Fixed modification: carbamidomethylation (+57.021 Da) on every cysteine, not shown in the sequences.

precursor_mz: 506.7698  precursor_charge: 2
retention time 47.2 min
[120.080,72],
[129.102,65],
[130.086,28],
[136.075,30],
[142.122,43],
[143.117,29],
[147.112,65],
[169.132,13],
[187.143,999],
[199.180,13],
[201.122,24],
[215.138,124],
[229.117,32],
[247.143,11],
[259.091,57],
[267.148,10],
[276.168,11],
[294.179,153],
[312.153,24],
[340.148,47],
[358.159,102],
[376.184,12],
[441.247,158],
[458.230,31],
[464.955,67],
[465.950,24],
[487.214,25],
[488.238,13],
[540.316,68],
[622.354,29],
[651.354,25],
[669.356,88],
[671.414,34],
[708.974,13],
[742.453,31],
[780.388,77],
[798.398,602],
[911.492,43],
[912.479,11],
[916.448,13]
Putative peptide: TIEEVFFK 0.99
Modifications: none; Precursor mass error: -2.6 ppm; Backbone bonds with an ion: 6 of 7; Source protein: Nuclear receptor subfamily 2 group E member 1 (NR2E1, Q9Y466); Residues the ladder does not order: T1-I2
Assigned peaks:
[120.080,72] (immonium F),
[129.102,65] (y1-18),
[130.086,28] (y1-17),
[136.075,30] (unassigned),
[142.122,43] (unassigned),
[143.117,29] (unassigned),
[147.112,65] (y1),
[169.132,13] (unassigned),
[187.143,999] (a2),
[199.180,13] (unassigned),
[201.122,24] (internal EV-28),
[215.138,124] (b2),
[229.117,32] (internal EV),
[247.143,11] (internal VF),
[259.091,57] (internal EE),
[267.148,10] (unassigned),
[276.168,11] (y2-18),
[294.179,153] (y2),
[312.153,24] (unassigned),
[340.148,47] (internal EEV-18),
[358.159,102] (internal EEV),
[376.184,12] (internal EVF),
[441.247,158] (y3),
[458.230,31] (unassigned),
[464.955,67] (unassigned),
[465.950,24] (unassigned),
[487.214,25] (unassigned),
[488.238,13] (unassigned),
[540.316,68] (y4),
[622.354,29] (unassigned),
[651.354,25] (unassigned),
[669.356,88] (y5),
[671.414,34] (unassigned),
[708.974,13] (unassigned),
[742.453,31] (unassigned),
[780.388,77] (y6-18),
[798.398,602] (y6),
[911.492,43] (unassigned),
[912.479,11] (unassigned),
[916.448,13] (unassigned)

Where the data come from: The sample analysed here came from Homo sapiens. The method of fragmentation was HCD.